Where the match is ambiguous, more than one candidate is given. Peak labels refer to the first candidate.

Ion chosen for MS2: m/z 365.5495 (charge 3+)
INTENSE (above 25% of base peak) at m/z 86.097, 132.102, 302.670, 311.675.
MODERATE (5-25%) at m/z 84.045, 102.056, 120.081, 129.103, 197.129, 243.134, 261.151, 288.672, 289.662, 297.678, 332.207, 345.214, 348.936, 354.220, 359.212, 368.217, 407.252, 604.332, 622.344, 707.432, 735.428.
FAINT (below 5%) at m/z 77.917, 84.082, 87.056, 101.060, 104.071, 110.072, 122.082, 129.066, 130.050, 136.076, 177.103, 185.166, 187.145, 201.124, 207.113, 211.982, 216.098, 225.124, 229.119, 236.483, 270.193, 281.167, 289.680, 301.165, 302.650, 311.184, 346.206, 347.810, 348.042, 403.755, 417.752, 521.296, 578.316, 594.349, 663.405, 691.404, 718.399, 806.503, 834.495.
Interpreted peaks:
m/z 132.102: y1 +I
m/z 270.193: b2 +RL
m/z 407.252: b3 +H
m/z 521.296: b4 +N
m/z 261.151: b4 2+
m/z 622.344: b5 +T
m/z 311.675: b5 2+
m/z 735.428: b6 +I
m/z 368.217: b6 2+
m/z 834.495: b7 +V
m/z 417.752: b7 2+
m/z 243.134: y2-H2O
m/z 604.332: b5-H2O
m/z 302.670: b5-H2O 2+
m/z 718.399: b6-NH3
m/z 359.212: b6-H2O 2+
m/z 594.349: a5
m/z 707.432: a6
m/z 806.503: a7
m/z 201.124: int VE-CO
m/z 216.098: int NT
m/z 229.119: int VE
m/z 84.045: immonium E-H2O
m/z 86.097: immonium L/I
m/z 87.056: immonium N
m/z 102.056: immonium E
m/z 110.072: immonium H
Match: RLHNTIVEI - 0.99
Calculated mass: 1093.6244 Da; Precursor mass error: +2.1 ppm; Matched intensity: 74%; Bond coverage: 7 of 8; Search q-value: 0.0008; Taxon: Homo sapiens; Residues the ladder does not order: R1-L2

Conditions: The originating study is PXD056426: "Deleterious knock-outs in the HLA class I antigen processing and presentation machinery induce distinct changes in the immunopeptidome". Sampled organism(s): Homo sapiens. The sample: strain: HAP1; material: cultured cells; extract: HLA class I immunopeptides (W6/32 immunoprecipitation). Undigested sample; no protease applied. Instrument: Q Exactive HF; fragmentation: HCD.